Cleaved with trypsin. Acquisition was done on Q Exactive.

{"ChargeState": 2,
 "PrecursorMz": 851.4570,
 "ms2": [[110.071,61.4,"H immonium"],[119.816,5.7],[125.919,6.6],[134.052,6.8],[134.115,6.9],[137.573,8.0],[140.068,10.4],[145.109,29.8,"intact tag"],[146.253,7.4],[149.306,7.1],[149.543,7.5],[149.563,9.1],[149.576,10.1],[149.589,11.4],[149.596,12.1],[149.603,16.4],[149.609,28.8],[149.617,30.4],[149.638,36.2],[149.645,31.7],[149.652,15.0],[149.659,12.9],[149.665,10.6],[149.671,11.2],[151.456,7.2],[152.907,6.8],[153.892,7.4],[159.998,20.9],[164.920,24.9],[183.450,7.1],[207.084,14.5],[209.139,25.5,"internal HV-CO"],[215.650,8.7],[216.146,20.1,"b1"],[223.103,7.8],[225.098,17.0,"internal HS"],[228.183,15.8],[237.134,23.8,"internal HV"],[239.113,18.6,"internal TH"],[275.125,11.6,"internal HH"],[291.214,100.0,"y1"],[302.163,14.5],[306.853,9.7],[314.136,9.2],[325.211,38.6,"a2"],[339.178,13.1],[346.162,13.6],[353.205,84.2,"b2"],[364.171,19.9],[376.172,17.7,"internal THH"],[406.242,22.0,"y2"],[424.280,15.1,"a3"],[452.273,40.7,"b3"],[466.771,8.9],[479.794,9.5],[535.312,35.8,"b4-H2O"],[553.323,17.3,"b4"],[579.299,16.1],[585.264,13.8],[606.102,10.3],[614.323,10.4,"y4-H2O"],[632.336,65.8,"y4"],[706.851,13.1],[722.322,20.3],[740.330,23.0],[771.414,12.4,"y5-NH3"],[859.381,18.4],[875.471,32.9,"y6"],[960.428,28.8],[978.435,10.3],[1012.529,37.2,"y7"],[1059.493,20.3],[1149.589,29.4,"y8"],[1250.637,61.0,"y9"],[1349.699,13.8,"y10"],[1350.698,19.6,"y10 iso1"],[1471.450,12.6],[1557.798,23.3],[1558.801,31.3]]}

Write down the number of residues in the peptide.
Residue count: 12.

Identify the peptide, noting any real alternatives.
{"[iTRAQ4plex]-AHVTHHSRPEDK[iTRAQ4plex]": 0.99}

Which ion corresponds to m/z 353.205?
Peak at m/z 353.205, assigned b2: the first 2 residues (AH), charge 1+.

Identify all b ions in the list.
b1, b2, b3 and b4.

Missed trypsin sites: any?
No.